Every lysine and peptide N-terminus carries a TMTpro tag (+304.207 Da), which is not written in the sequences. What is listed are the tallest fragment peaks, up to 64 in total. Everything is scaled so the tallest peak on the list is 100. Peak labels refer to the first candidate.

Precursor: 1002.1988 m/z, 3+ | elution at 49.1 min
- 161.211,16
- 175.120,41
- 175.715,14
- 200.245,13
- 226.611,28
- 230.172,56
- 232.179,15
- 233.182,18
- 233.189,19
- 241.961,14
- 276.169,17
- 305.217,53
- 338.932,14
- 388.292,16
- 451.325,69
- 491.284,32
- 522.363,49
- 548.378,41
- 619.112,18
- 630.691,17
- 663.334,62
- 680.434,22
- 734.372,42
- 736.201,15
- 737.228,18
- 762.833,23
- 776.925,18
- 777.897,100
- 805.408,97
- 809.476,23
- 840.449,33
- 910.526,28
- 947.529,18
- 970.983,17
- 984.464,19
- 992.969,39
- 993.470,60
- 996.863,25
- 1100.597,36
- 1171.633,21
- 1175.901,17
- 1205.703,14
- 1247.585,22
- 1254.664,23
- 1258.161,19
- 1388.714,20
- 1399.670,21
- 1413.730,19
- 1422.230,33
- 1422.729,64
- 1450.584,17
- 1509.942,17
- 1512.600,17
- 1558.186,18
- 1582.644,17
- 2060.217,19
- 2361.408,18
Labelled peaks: 451.325 -> y1 +K, 522.363 -> y2 +A, 680.434 -> y4 +SA, 809.476 -> y5 +E, 910.526 -> y6 +T, 1254.664 -> y10, 1100.597 -> y16(2+), 1171.633 -> y18(2+) +AA, 491.284 -> b2 +GE, 663.334 -> b4 +GD, 734.372 -> b5 +A, 805.408 -> b6 +A, 1247.585 -> b10, 840.449 -> b11(2+) +K, 305.217 -> whole tag
Proposed peptide: GEGDAAPSEEKAGSAETESAAK
Match probability: 99%
Other contenders: nothing close
Calculated monoisotopic mass: 3003.5454 Da; Precursor error: +9.7 ppm; Backbone bonds with an ion: 12 of 21; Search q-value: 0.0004; From protein: Neuromodulin (Gap43, P06837); Position in protein: 115-136; Species: Mus musculus; Observed mass: 3003.575 Da

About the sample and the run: This sample is of Mus musculus origin. Recorded for this sample: run type: fraction series; material: neocortex; fraction: basic pH fraction 30. The protease here was trypsin. Spectra were acquired by HCD fragmentation; the instrument was Orbitrap Exploris 480.